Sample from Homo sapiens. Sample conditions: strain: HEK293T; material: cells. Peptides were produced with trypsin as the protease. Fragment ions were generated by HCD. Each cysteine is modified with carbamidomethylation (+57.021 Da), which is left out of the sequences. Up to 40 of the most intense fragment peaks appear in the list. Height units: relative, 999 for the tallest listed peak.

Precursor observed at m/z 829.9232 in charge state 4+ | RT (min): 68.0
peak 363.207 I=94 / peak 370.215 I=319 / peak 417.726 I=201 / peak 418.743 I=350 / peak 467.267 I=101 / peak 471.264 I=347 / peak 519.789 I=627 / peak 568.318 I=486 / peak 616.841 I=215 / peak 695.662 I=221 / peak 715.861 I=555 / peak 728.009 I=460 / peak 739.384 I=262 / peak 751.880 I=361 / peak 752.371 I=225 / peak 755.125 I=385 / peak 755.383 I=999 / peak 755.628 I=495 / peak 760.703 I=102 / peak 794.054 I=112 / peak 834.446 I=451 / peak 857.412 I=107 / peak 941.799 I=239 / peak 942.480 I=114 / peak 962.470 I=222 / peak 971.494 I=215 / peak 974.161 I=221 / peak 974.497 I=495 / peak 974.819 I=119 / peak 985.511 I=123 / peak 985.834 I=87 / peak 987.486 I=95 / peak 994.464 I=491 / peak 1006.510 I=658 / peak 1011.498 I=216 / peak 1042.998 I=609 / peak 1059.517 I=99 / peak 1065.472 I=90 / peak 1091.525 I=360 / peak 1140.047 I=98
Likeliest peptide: VAEPPPRPPPPPPPTGQM(+15.99)NGTVDHPPPAAPER [90%]
Formula: C147H226N42O44S; Monoisotopic mass: 3315.6459 Da; Error: +5.4 ppm; Matched intensity: 61%; Measured neutral mass: 3315.664 Da; Order not fixed by the main ion series: V1-E3, P6-R7, P14-N19, G20-D23, P25-R32
What each peak is: 1006.510 (y29^3); 519.789 (b10^2); 1042.998 (y20^2); 974.497 (y28^3+i); 994.464 (y19^2); 568.318 (b11^2); 728.009 (y21^3); 834.446 (y8); 755.125 (y29^4); 1091.525 (y21^2); 471.264 (b9^2); 941.799 (y27^3); 962.470 (y19-64^2); 974.161 (y28^3); 695.662 (y20^3); 971.494 (y9); 616.841 (b12^2); 417.726 (y8^2); 857.412 (y25^3); 1059.517 (y21-64^2); 1140.047 (y22^2); 987.486 (b19^2)